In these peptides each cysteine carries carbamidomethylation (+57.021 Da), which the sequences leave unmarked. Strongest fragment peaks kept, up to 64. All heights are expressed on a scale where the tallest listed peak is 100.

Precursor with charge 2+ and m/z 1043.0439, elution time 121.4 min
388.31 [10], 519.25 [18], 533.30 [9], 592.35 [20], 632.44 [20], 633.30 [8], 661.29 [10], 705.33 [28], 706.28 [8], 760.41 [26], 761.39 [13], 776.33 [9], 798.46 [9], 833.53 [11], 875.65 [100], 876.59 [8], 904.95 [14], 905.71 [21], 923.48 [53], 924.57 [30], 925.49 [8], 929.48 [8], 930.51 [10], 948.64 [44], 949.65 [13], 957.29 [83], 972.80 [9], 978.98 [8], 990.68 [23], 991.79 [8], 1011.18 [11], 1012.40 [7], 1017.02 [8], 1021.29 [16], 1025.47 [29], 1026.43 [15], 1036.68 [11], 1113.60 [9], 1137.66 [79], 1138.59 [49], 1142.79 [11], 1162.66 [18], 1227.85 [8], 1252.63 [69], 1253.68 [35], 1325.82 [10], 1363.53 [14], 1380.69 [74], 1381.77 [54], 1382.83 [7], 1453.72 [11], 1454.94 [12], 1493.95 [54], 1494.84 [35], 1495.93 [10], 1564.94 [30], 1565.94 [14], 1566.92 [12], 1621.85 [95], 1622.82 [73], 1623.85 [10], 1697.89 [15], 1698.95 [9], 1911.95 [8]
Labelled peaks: 388.31 = y4, 519.25 = y5, 592.35 = b6, 632.44 = y6, 633.30 = y6 iso1, 705.33 = b7, 706.28 = b7 iso1, 760.41 = y7, 761.39 = y7 iso1, 833.53 = b8, 875.65 = y16 2+, 923.48 = y8, 924.57 = y8 iso1, 930.51 = b9-H2O, 948.64 = b9, 949.65 = b9 iso1, 957.29 = y17 2+, 1036.68 = y9, 1137.66 = y10, 1138.59 = y10 iso1, 1162.66 = b11, 1252.63 = y11, 1253.68 = y11 iso1, 1325.82 = b12, 1380.69 = y12, 1381.77 = y12 iso1, 1453.72 = b13, 1493.95 = y13, 1494.84 = y13 iso1, 1564.94 = y14, 1565.94 = y14 iso1, 1621.85 = y15, 1622.82 = y15 iso1, 1697.89 = b15, 1698.95 = b15 iso1
What it could be:
1. TAYKGALQDTIYQLMGGVR | almost certain
Modified residues: none
Theoretical neutral mass: 2084.0725 Da
Mass error: +0.4 ppm
Share of listed intensity explained: 79%
Bond coverage: 14 of 18
Observed mass: 2084.073 Da
Order taken from the database: T1-A2, G16-R19

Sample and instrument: The specimen is from Staphylococcus aureus subsp. aureus str. Newman. Proteins were subjected to digestion with trypsin. Note that fragmentation was by CID. Fragment masses are of low resolution, good to about 0.5 m/z.